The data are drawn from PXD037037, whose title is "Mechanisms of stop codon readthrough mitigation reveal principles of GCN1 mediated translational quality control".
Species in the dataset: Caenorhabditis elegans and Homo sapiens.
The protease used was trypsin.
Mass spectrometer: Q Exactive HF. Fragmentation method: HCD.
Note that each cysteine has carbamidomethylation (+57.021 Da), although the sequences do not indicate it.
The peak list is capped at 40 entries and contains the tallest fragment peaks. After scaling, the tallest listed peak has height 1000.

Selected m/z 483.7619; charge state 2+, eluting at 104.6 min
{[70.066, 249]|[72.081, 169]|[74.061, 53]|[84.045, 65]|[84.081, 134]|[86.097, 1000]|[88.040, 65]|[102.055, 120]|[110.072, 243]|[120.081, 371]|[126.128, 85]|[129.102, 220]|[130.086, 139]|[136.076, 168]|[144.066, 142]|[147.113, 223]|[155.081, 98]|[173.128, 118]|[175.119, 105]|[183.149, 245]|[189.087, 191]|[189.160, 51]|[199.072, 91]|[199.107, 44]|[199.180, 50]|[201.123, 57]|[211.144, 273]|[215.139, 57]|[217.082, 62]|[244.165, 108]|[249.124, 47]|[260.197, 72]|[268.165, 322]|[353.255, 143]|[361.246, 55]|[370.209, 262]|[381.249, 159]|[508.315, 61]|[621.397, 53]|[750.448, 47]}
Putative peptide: DTELFTLK (confidence 99%)
Calculated mass: 965.5070 Da
Share of listed intensity explained: 49%
Bonds covered: 6 of 7
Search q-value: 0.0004
Source protein: Transmembrane protein 131 homolog (tmem-131, Q18264)
Residues: 932-939
Organism: Caenorhabditis elegans
Neutral mass: 965.509 Da
Order taken from the database: D1-T2
Labelled peaks: imm(L/I) = 86.097 | imm(F) = 120.081 | y1 = 147.113 | y1-H2O = 129.102 | a2 = 189.087 | y1-NH3 = 130.086 | imm(K-NH3) = 84.081 | imm(E) = 102.055 | b2-H2O = 199.072 | y2 = 260.197 | imm(E-H2O) = 84.045 | a1 = 88.040 | b2 = 217.082 | y4 = 508.315 | y3 = 361.246 | y5 = 621.397 | imm(T) = 74.061 | y6 = 750.448